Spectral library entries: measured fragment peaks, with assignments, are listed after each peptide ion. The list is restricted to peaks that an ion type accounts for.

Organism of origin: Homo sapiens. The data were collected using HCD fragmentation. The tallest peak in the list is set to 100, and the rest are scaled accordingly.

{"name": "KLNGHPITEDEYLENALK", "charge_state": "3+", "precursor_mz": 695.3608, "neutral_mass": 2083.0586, "msms": [[110.072, 17, "Imm-H"], [129.103, 48, "y1-H2O+"], [130.087, 11, "y1-NH3+"], [136.076, 25, "Imm-Y"], [147.113, 13, "y1+"], [183.150, 44, "internal PI-CO"], [211.145, 13, "internal PI"], [215.140, 36, "internal IT"], [226.083, 8, "internal EN-H2O"], [231.098, 9, "internal TE"], [243.134, 24, "internal LE"], [244.094, 12, "internal EN"], [260.198, 12, "y2+"], [309.131, 24, "internal NGH"], [315.131, 8, "internal ENA"], [331.236, 8, "y3+"], [346.126, 11, "internal TED"], [445.278, 27, "y4+"], [522.316, 9, "a5+"], [532.301, 18, "b5-H2O+"], [533.286, 30, "b5-NH3+"], [550.311, 100, "b5+"], [553.287, 8, "b10++"], [556.260, 7, "internal PITED"], [574.323, 30, "y5+"], [687.408, 39, "y6+"], [699.347, 9, "b12++"], [743.419, 8, "b7-NH3+"], [760.450, 14, "b7+"], [850.470, 31, "y7+"], [979.514, 16, "y8+"], [1094.539, 23, "y9+"], [1223.583, 10, "y10+"], [1324.632, 28, "y11+"]]}
Confidence: 99%

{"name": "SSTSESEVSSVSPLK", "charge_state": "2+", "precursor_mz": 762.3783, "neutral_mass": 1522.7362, "msms": [[129.103, 4, "y1-H2O+"], [130.087, 2, "y1-NH3+"], [147.077, 6, "a2+"], [147.113, 10, "y1+"], [157.061, 2, "b2-H2O+"], [171.077, 12, "internal ST-H2O"], [175.072, 8, "b2+"], [189.087, 9, "internal ST"], [199.072, 7, "internal SE-H2O"], [217.083, 11, "internal SE"], [258.109, 27, "b3-H2O+"], [260.197, 6, "y2+"], [276.120, 4, "b3+"], [286.105, 7, "internal SES-H2O"], [300.119, 17, "internal TSE-H2O"], [304.116, 8, "internal SES"], [318.131, 2, "internal TSE"], [339.240, 2, "y3-H2O+"], [345.141, 18, "b4-H2O+"], [357.251, 47, "y3+"], [363.154, 3, "b4+"], [405.163, 4, "internal STSE"], [444.283, 47, "y4+"], [474.184, 14, "b5-H2O+"], [492.194, 5, "b5+"], [543.353, 12, "y5+"], [561.215, 4, "b6-H2O+"], [630.384, 25, "y6+"], [666.342, 19, "y13-H2O++"], [690.257, 5, "b7-H2O+"], [708.269, 2, "b7+"], [717.416, 80, "y7+"], [816.484, 52, "y8+"], [927.525, 4, "y9-H2O+"], [945.529, 36, "y9+"], [1014.550, 5, "y10-H2O+"], [1032.560, 100, "y10+"], [1143.585, 6, "y11-H2O+"], [1161.606, 33, "y11+"], [1230.621, 6, "y12-H2O+"], [1248.636, 34, "y12+"], [1349.676, 9, "y13+"]]}
Confidence: 99%

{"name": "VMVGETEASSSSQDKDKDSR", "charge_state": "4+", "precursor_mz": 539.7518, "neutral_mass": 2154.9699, "msms": [[129.103, 20, "internal VG-CO"], [157.098, 15, "internal VG"], [159.077, 8, "internal AS"], [187.072, 13, "internal GE"], [203.103, 7, "internal ET-CO"], [203.122, 96, "a2+"], [213.087, 9, "internal ET-H2O"], [231.097, 10, "internal ET"], [231.117, 47, "b2+"], [262.152, 100, "y2+"], [286.140, 10, "internal VGE"], [377.183, 5, "y3+"], [387.188, 7, "internal VGET"], [505.274, 14, "y4+"], [583.278, 22, "y10++"], [620.302, 8, "y5+"], [626.793, 38, "y11++"], [642.629, 6, "y18+++"], [642.966, 11, "y18+++ 13C"], [661.301, 8, "b19+++"], [670.310, 70, "y12++"], [696.824, 9, "y13-H2O++"], [705.828, 73, "y13++"], [746.341, 7, "b7+"], [761.340, 9, "y14-H2O++"], [761.846, 10, "y14-H2O++ 13C"], [770.348, 31, "y14++"], [812.359, 6, "y15-NH3++"], [820.874, 35, "y15++"], [863.417, 7, "y7+"], [876.388, 5, "y16-H2O++"], [885.396, 7, "y16++"], [885.897, 10, "y16++ 13C"], [904.905, 10, "y17-H2O++"], [905.400, 13, "y17-NH3++"], [913.905, 45, "y17++"], [991.445, 5, "b10+"], [1078.475, 11, "b11+"]]}
Confidence: 99%